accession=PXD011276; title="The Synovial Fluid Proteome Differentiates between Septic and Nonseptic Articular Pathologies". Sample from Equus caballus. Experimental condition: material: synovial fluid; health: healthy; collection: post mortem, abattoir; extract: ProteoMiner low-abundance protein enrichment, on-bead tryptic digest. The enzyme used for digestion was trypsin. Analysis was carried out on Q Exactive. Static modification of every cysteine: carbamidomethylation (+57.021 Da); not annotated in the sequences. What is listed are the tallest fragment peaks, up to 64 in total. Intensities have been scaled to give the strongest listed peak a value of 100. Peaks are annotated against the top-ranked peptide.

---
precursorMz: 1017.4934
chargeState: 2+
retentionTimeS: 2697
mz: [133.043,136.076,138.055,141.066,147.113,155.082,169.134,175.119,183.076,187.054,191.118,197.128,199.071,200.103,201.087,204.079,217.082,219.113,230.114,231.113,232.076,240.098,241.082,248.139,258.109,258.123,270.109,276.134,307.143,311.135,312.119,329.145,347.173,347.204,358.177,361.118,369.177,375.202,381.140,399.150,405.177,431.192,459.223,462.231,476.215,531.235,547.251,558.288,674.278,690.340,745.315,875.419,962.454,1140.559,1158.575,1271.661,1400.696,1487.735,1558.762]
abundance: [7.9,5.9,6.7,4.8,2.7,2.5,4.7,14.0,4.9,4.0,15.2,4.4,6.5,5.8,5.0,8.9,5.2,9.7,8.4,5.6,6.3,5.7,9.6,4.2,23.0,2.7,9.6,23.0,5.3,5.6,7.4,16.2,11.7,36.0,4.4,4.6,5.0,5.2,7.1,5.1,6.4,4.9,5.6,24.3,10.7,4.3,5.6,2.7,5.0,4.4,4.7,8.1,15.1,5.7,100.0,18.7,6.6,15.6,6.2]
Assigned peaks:
169.134	PV-CO internal
175.119	y1
183.076	EA-H2O internal
191.118	a2
197.128	PV internal
199.071	SE-H2O internal
201.087	EA internal
217.082	SE internal
219.113	b2
230.114	QE-CO internal
240.098	QE-H2O internal
248.139	FQ-CO internal
258.109	QE internal
276.134	FQ internal
311.135	QEA-H2O internal
329.145	QEA internal
347.173	b3
347.204	y3
405.177	FQE internal
462.231	y4
476.215	b4
547.251	b5
690.340	y6
745.315	b7-H2O
875.419	y8
962.454	y9
1140.559	y11-H2O
1158.575	y11
1271.661	y12
1400.696	y13
1487.735	y14
1558.762	y15
Matches:
1. AFQEASELPVSGQLDDATR [confident, 99%]
Mods: none
Calculated monoisotopic mass: 2032.9702 Da
Error: +1.0 ppm
Cleavages seen: 13 of 18
Observed mass: 2032.972 Da